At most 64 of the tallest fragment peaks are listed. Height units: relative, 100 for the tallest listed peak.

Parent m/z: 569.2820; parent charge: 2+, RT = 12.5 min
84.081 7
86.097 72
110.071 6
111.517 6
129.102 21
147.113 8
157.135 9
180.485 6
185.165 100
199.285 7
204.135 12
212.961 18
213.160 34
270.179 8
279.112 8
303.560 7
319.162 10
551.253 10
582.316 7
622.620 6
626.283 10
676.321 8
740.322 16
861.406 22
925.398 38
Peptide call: IVGQNSGTSM(+15.99)K (confident)
Modifications: oxidation on M10; Formula: C45H80N14O18S; Error: -0.1 ppm; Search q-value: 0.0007; Protein match: Threonine synthase like 1 (THNSL1, A0AAA9T2U9); Species: Bos taurus; Observed mass: 1136.549 Da
Explained peaks: 147.113 is y1 +K, 626.283 is y6, 740.322 is y7 +N, 925.398 is y9 +GQ, 213.160 is b2 +IV, 270.179 is b3 +G, 129.102 is y1-H2O, 676.321 is y7-CH4SO, 861.406 is y9-CH4SO, 185.165 is a2, 84.081 is imm(K-NH3), 86.097 is imm(L/I)

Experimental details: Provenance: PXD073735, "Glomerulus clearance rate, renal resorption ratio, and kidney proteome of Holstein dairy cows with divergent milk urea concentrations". The biological material was derived from Bos taurus. Sample conditions: strain: German Holstein; material: kidney cortex and medulla; medium: total mixed ration, 15% crude protein. Protease: trypsin. Instrument for these spectra: Q Exactive HF.